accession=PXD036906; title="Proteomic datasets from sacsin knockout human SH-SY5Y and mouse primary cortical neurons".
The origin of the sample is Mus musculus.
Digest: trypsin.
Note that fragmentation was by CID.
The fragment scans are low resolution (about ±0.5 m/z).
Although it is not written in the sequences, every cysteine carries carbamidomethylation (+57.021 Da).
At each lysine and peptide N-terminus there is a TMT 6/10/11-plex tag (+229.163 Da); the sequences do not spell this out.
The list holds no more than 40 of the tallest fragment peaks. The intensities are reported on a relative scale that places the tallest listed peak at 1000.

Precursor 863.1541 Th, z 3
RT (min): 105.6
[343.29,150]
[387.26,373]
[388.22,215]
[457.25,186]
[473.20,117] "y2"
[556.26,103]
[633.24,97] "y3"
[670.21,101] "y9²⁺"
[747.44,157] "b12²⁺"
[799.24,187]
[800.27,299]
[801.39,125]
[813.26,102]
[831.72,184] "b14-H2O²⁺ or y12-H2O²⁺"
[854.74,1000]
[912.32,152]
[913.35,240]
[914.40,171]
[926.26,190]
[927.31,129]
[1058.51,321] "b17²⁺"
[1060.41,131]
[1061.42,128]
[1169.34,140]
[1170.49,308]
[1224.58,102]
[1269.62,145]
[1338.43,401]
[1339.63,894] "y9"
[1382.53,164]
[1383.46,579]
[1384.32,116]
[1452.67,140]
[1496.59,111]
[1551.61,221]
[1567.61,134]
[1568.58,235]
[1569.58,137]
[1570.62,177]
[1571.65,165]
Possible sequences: {"VNVPVLGLVQNMSVFQCPK": 0.60}
Neutral mass: 2586.440 Da